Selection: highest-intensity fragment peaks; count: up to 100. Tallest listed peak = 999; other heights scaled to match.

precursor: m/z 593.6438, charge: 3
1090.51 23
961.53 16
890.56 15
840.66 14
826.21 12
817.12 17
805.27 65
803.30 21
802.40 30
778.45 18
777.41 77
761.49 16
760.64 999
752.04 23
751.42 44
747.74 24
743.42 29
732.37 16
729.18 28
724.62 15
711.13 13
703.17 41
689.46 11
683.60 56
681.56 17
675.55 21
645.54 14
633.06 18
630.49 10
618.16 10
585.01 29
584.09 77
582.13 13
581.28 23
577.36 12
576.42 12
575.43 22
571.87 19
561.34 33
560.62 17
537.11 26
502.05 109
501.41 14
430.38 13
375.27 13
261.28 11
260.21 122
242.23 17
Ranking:
1) VADKTFDLAEKADDLK (high)
Chemical formula: C78H127N19O28 | Precursor error: -0.1 ppm | Matched intensity: 70% | Neutral mass: 1777.910 Da
Explained peaks: 260.21 [y2], 502.05 [y9^2], 561.34 [y5], 683.60 [y12^2], 703.17 [b13^2], 747.74 [y13^2], 751.42 [b14-H2O^2], 760.64 [b14^2], 777.41 [b7], 778.45 [b7 M+1], 805.27 [y14^2], 1090.51 [b10]

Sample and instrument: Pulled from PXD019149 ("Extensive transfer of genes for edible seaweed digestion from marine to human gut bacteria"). Origin (species): Bacteroides thetaiotaomicron. Sample conditions: strain: 3731. Protein cleavage by trypsin. How were the spectra acquired? On LTQ Orbitrap Classic, using CID. Fragments were measured at unit resolution, so match them within 0.5 m/z.